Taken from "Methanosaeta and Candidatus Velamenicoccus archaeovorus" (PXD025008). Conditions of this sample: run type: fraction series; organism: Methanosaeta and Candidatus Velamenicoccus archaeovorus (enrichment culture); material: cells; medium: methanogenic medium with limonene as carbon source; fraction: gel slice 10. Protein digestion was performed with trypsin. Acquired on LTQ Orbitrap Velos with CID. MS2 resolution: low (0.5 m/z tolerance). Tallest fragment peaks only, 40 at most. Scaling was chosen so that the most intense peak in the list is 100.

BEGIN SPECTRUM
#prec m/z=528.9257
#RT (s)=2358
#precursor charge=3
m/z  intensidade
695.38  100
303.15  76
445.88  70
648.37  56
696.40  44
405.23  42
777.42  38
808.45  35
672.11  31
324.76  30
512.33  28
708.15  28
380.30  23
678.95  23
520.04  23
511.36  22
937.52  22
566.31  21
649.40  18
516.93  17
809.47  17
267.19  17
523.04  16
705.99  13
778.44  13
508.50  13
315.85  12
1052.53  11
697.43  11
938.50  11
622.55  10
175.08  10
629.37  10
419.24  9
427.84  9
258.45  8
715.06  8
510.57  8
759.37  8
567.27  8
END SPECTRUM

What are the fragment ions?
y1 175.08
y4++ 267.19
y5++ 324.76
y6-H2O++ 380.30
y3 405.23
b3 419.24
y7++ 445.88
y8++ 510.57
precursor-H2O+++ 523.04
b4 566.31
b4 iso1 567.27
y5 648.37
y5 iso1 649.40
b5 695.38
b5 iso1 696.40
b11++ or y11-H2O++ 705.99
y11++ 715.06
y6-H2O 759.37
y6 777.42
y6 iso1 778.44
b6 808.45
b6 iso1 809.47
b7 937.52
b7 iso1 938.50
b8 1052.53

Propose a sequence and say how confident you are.
RDFFEIEDKTER
Certainty: 0.99

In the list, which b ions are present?
b3, b4, b5, b6, b7 and b8.